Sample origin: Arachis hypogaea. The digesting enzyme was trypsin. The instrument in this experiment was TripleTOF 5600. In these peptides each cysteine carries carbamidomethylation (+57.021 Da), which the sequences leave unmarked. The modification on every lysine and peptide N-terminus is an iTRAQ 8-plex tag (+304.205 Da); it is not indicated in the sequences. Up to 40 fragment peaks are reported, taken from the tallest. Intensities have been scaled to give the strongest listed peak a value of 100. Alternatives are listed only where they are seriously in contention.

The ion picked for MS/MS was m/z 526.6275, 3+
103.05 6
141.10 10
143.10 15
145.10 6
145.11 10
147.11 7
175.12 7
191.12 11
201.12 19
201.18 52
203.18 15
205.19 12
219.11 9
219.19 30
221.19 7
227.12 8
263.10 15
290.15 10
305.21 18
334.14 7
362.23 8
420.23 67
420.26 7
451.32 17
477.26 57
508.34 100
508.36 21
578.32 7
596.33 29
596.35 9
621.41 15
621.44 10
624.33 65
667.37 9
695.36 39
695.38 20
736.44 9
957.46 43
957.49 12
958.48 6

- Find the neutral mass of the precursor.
  Applying (m/z − 1.00728) × 3 yields 1576.861 Da.

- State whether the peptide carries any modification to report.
  Yes. To be listed: deamidation on N1.

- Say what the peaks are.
  451.32 y1, 508.34 y2, 621.41 y3, 736.44 y4, 420.23 b1, 477.26 b2, 624.33 b3, 695.36 b4, 957.46 b6, 596.33 a3, 667.37 a4, 263.10 int FD, 334.14 int AFD, 305.21 whole tag

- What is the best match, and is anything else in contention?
  N[Deamidated]GFAFDIGK (high, 99%)